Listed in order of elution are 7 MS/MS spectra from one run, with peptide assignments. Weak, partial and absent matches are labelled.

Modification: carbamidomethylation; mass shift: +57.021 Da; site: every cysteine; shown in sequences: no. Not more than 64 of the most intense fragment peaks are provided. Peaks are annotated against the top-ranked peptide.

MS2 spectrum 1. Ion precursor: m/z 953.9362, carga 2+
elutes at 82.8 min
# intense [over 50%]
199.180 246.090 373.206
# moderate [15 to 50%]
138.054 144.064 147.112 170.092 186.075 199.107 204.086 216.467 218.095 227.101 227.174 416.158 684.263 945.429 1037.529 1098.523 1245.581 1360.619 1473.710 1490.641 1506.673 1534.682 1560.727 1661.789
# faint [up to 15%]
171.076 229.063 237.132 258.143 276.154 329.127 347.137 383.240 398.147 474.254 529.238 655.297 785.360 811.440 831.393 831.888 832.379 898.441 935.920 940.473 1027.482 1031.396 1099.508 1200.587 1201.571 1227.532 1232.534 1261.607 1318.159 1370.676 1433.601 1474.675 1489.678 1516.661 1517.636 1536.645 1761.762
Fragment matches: y1 = 147.112, y2 = 276.154, y3 = 373.206, y4 = 474.254, y9 = 1027.482, y10 = 1098.523, y11 = 1245.581, y12 = 1360.619, y13 = 1473.710, y14 = 1560.727, y15 = 1661.789, y15 2+ = 831.393, b2 = 246.090, b3 = 347.137, b9 = 1031.396, b13 = 1433.601, y2-H2O = 258.143, b2-NH3 = 229.063, b3-H2O = 329.127, b4-H2O = 416.158, b5-H2O = 529.238, b11-H2O = 1227.532, b14-H2O = 1516.661, b14-NH3 = 1517.636, a2 = 218.095, prec-NH3 2+ = 945.429, int. TP = 199.107, int. PE = 227.101, y15 2+ 13C = 831.888
Match: NMTSLDFAEITTSTPEK plus a sodium ion in place of a proton (+21.982 Da), site not determined
Reliability: 90%
Runners-up: none close
Organism: Streptococcus mutans

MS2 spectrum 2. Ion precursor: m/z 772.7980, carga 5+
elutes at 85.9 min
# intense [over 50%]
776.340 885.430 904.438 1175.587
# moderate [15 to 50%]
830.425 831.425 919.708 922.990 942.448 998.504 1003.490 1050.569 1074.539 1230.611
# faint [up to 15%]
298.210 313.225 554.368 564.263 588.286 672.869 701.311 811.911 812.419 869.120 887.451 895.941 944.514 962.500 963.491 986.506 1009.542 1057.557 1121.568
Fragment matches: y5 = 564.263, y7 = 776.340, y8 = 904.438, y9 = 1003.490, y10 = 1074.539, y11 = 1175.587, y16 2+ = 830.425, y19 2+ = 986.506, y20 2+ = 1050.569, b9 = 885.430, b10 = 998.504, int. AIL = 298.210
Match: IAGVDKADDLQETSSDIKQAILGNSITAVKPDNESSK isolated at M+2
Reliability: 85%
Runners-up: none of these (prob. 15%)
Molecular formula: C162H273N45O63
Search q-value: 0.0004
Organism: Streptococcus mutans

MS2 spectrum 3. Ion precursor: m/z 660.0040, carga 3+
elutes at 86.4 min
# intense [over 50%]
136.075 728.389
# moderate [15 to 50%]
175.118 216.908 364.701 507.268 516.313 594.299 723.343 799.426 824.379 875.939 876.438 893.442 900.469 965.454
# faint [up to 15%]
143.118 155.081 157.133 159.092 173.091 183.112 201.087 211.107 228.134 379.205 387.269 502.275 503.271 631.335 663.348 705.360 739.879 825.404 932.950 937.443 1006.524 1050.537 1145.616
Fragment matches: no ion series assigned
Match: no confident match

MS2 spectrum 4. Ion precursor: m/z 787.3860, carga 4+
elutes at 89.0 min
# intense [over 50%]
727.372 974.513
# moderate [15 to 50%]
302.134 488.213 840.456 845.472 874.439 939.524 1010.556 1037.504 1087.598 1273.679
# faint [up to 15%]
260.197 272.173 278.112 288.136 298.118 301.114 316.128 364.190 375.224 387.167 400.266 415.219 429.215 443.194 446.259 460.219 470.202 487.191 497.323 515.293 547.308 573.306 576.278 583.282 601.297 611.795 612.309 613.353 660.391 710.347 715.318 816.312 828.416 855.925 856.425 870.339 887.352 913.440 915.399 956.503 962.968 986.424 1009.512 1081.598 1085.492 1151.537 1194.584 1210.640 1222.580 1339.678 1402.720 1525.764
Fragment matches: y2 = 272.173, y3 = 400.266, y4 = 515.293, y7 = 840.456, y8 = 939.524, y9 = 1010.556, y10 = 1081.598, y11 = 1210.640, y12 = 1339.678, y13 = 1525.764, y15 2+ = 855.925, y16 2+ = 913.440, y17 2+ = 962.968, b4 = 497.323, b6 = 727.372, b6 2+ = 364.190, b7 = 874.439, b8 = 1037.504, b9 = 1151.537, b9 2+ = 576.278, b10 = 1222.580, b10 2+ = 611.795, y5-H2O = 612.309, b6-NH3 = 710.347, b7-H2O = 856.425, b7-NH3 2+ = 429.215, a8 = 1009.512, a10 = 1194.584, int. YN = 278.112, int. WE-CO = 288.136, int. WE-H2O = 298.118, int. N[+0.9840]GQ = 301.114, int. WE = 316.128, int. N[+0.9840]GQW = 487.191
Match: VRLQDDFYNAVN[+0.9840]GQWEEAAVIPDDKPR
Reliability: 98%
Runners-up: none close
Molecular formula: C139H208N38O46

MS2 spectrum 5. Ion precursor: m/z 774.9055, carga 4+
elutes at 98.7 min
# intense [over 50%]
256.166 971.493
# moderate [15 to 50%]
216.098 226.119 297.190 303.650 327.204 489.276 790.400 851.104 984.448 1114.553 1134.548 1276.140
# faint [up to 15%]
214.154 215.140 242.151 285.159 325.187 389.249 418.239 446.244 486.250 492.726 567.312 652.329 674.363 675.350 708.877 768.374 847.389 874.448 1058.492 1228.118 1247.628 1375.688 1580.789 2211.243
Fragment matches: y3 = 389.249, y7 = 847.389, y8 = 984.448, y8 2+ = 492.726, y22 2+ = 1276.140, y22 3+ = 851.104, b2 = 242.151, b4 = 446.244, b10 = 1058.492, a2 = 214.154
Match: QIFGVHGFGDFRVPSLILQHDNNDLTR isolated at M+1
Reliability: 90%
Runners-up: none close
Molecular formula: C139H211N41O40
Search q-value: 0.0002
Organism: Streptococcus mutans

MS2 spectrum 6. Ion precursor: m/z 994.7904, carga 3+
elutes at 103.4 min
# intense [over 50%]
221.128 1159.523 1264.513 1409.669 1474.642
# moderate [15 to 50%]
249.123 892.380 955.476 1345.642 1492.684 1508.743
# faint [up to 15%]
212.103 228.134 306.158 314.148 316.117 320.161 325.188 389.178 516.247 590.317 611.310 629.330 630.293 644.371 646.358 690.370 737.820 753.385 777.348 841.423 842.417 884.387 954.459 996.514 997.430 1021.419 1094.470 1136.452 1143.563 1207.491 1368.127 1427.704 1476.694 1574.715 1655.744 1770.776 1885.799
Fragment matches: y2 = 306.158, y6 = 777.348, y6 2+ = 389.178, y7 = 892.380, y8 = 1021.419, y9 = 1136.452, y10 = 1207.491, y11 = 1264.513, y13 = 1474.642, y13 2+ = 737.820, y18 2+ = 997.430, y21 2+ = 1159.523, b2 = 249.123, b13 = 1409.669, b14 = 1508.743, y5-H2O = 630.293, a2 = 221.128, int. PN = 212.103, int. NI = 228.134, int. LPN = 325.188
Match: TFTTTLPNIPADDVPLGADEDENVEMR + a sodium ion in place of a proton (+21.982 Da) (site open)
Reliability: 40%
Runners-up: none of these (prob. 60%)

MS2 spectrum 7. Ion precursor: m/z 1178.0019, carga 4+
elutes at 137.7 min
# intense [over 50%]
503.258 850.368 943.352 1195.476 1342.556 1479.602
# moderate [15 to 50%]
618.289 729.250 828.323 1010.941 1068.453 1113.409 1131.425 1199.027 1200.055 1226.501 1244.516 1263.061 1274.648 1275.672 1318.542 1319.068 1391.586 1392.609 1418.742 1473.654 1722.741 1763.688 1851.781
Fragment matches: y4 = 503.258, y5 = 618.289, y7 = 850.368, y10 = 1195.476, y11 = 1342.556, y12 = 1479.602, y17 2+ = 1010.941, y18 2+ = 1068.453, y21 2+ = 1263.061, b6 = 729.250, b7 = 828.323, b8 = 943.352, b10 = 1131.425, b11 = 1244.516, b12 = 1391.586, b15 = 1763.688, y22-NH3 2+ = 1318.542, b10-H2O = 1113.409, b11-H2O = 1226.501
Match: SNHNEM[+15.9949]VDTSIFENEYEQELFDAVEELHFTEDMTDNVDR isolated at M+1
Reliability: 80%
Runners-up: SNHNEM[+15.9949]VDTSIFEN[+0.9840]EYEQELFDAVEELHFTEDMTDNVDR (prob. 5%); none of these (prob. 15%)
A deamidated peptide is hard to tell from a heavier isotope of the unmodified one.
Organism: Streptococcus mutans

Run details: The origin of the sample is Streptococcus mutans serotype C. Peptides were generated by digestion with trypsin. Run on Q Exactive HF.